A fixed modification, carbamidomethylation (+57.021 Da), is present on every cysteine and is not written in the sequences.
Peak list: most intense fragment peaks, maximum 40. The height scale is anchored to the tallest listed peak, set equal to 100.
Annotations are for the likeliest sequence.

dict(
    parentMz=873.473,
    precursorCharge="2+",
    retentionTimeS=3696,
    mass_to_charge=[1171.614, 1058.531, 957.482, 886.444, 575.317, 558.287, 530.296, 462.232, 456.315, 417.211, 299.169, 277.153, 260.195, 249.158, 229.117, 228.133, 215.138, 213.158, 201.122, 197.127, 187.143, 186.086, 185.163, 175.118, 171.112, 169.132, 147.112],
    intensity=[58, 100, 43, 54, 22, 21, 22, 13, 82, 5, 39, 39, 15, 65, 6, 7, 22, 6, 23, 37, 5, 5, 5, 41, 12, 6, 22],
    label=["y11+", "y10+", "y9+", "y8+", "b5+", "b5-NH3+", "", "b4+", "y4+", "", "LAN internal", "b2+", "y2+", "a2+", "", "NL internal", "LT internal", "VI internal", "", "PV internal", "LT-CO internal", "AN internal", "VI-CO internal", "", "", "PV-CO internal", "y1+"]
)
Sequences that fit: {"YLANLLTAGDEEPVIK": 0.99}
Mods: none
Theoretical neutral mass: 1744.9247 Da
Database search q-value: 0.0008
Measured neutral mass: 1744.931 Da
Residues the ladder does not order: Y1-L2, A3-N4, G9-E12, P13-V14

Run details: The peptides come from proteins digested with trypsin. Spectra were acquired on Q Exactive HF.